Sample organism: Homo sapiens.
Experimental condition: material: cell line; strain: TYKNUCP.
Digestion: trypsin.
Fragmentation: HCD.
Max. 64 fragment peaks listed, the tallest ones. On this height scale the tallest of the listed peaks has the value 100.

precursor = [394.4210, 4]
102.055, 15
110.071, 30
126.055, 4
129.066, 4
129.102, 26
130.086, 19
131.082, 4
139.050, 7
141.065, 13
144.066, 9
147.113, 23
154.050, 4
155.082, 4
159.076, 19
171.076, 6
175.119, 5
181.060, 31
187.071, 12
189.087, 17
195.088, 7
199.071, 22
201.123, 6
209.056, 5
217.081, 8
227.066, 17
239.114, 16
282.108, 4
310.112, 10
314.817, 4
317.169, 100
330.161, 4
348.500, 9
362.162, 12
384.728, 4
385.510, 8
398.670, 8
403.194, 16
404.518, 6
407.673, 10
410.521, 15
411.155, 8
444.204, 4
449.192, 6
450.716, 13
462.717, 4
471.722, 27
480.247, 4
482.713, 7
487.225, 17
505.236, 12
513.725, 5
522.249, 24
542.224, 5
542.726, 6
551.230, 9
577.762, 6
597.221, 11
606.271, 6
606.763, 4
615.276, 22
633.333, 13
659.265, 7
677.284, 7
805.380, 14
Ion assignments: y1 +K (147.113) | y5 (633.333) | y5^2 (317.169) | y7 +GD (805.380) | y7^2 (403.194) | y8^2 +H (471.722) | y8^3 (314.817) | y9^2 +T (522.249) | y9^3 (348.500) | y11^2 +GE (615.276) | y11^3 (410.521) | y12^3 +T (444.204) | y13^4 +D (362.162) | y1-H2O (129.102) | y1-NH3 (130.086) | y8-H2O^2 (462.717) | y10-H2O^2 (577.762) | y11-H2O^2 (606.271) | y11-NH3^2 (606.763) | b2-H2O (227.066) | a1 (102.055) | a2 (217.081) | int(TG-CO) (131.082) | int(TG-H2O) (141.065) | int(TG) (159.076) | int(GE) (187.071) | int(HG) (195.088) | int(TH) (239.114) | int(HGD) (310.112) | int(DTRN) (487.225) | immonium H (110.071)
Top hit: EDTGETHGDTRNDK
Confidence: 99%
Precursor error: -3.5 ppm | Matched intensity: 66% | From protein: Serum response factor-binding protein 1 (SRFBP1, Q8NEF9) | Protein positions: 317-330 | Observed mass: 1573.655 Da | Residues whose order the peaks leave open: G4-E5, G8-D9, T10-D13